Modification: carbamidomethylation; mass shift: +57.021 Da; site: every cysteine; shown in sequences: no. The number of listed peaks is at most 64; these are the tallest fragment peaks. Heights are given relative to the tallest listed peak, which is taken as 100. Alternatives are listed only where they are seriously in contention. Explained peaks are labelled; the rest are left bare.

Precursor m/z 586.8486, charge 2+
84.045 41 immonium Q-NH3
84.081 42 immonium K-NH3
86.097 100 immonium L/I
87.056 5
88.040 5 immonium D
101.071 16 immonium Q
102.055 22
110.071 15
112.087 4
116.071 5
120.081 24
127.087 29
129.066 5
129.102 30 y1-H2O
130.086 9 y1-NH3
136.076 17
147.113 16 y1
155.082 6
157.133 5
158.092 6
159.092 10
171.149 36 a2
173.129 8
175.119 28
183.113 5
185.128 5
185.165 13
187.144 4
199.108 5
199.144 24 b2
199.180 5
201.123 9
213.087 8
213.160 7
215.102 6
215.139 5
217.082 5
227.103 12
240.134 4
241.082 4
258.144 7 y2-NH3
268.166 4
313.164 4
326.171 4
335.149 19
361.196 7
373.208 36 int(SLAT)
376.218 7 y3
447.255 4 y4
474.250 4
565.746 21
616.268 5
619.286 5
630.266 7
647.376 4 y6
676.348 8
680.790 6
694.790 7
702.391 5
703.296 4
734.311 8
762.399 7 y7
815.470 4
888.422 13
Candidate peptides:
  VVLVDSLATQK (high)
Modifications: none
Theoretical neutral mass: 1171.6812 Da
Explained intensity: 48%
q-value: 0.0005
Observed mass: 1171.683 Da
Residues whose order the peaks leave open: L3-V4, S6-L7, T9-Q10

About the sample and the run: The protease used was trypsin. Precursor fragmentation: HCD.